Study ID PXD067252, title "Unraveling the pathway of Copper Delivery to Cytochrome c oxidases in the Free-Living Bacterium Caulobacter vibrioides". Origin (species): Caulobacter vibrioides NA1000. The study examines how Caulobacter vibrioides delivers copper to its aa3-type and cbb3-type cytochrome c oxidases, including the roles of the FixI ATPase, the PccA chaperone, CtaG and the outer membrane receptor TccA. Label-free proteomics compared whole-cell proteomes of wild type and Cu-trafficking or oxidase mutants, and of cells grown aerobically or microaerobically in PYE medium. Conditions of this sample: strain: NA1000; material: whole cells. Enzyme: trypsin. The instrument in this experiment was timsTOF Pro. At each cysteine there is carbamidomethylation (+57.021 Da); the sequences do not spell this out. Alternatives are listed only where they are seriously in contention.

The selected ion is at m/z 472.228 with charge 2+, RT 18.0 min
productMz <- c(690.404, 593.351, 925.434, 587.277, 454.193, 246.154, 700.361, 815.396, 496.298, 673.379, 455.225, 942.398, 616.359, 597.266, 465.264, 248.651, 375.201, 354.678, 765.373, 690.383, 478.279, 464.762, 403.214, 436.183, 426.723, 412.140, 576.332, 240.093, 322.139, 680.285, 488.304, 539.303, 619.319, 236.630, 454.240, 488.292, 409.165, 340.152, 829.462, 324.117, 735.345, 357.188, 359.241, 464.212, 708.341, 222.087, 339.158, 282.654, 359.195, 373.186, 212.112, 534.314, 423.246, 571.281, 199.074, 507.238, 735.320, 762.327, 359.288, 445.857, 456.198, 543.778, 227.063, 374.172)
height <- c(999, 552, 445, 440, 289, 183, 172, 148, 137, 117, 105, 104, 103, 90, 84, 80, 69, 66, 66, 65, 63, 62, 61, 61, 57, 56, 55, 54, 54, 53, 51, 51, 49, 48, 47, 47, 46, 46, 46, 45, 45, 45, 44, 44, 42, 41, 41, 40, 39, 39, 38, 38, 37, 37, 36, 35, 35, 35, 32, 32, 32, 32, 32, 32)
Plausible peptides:
#1 QDLDPEAR (0.99)
Theoretical neutral mass: 942.4407 Da; Matched intensity: 27%; Bond coverage: 6 of 7; Protein match: FAD-linked oxidoreductase (CCNA_01277, A0A0H3C651); Location: 448-455; Taxon: Caulobacter vibrioides; Measured neutral mass: 942.441 Da; Order not shown by the fragments: A7-R8
What each peak is: 227.063 -> b2-NH3 | 236.630 -> y4++ | 246.154 -> y2 | 340.152 -> b3-NH3 | 357.188 -> y3-H2O | 375.201 -> y3 | 454.193 -> b4-H2O | 454.240 -> y4-H2O | 455.225 -> y4-NH3 | 587.277 -> y5 | 680.285 -> b6-H2O | 700.361 -> y6 | 815.396 -> y7